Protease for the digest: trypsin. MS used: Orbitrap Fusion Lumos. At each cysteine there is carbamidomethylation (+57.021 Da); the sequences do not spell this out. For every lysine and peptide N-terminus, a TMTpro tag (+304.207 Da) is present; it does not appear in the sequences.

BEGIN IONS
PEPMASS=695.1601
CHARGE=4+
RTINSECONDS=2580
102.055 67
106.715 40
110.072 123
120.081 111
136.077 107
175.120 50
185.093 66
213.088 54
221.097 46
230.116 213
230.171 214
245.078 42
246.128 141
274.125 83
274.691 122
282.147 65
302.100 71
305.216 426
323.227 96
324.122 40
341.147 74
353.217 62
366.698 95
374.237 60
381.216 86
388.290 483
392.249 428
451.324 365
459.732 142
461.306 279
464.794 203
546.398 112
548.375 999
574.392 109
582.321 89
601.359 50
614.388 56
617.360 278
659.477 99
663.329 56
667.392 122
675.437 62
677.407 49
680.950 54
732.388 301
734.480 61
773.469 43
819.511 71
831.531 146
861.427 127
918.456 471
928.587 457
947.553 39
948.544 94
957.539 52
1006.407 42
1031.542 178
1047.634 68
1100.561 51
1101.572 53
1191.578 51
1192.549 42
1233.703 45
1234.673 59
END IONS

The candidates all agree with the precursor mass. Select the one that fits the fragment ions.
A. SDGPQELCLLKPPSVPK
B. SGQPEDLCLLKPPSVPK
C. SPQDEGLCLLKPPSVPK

Pick C, SPQDEGLCLLKPPSVPK. Ion types: b and y; matched: 12 for A, 12 for B and 15 for C.

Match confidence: confident, 99%
Fragment ions: 548.375 -> y2, 918.456 -> b6, 928.587 -> y6, 392.249 -> b1, 305.216 -> whole tag, 451.324 -> y1, 732.388 -> b4, 461.306 -> a2, 617.360 -> b3, 464.794 -> y6++, 1031.542 -> b7, 831.531 -> y5, 246.128 -> LC-CO internal, 861.427 -> b5, 274.691 -> y2++, 546.398 -> LK internal, 659.477 -> LLK internal, 381.216 -> PPSV internal, 274.125 -> LC internal, 341.147 -> PQD internal, 302.100 -> DEG internal, 819.511 -> CLLK internal, 102.055 -> immonium E, 185.093 -> PS internal, 282.147 -> PPS internal, 734.480 -> y4, 680.950 -> y7++, 1191.578 -> b8, 245.078 -> DE internal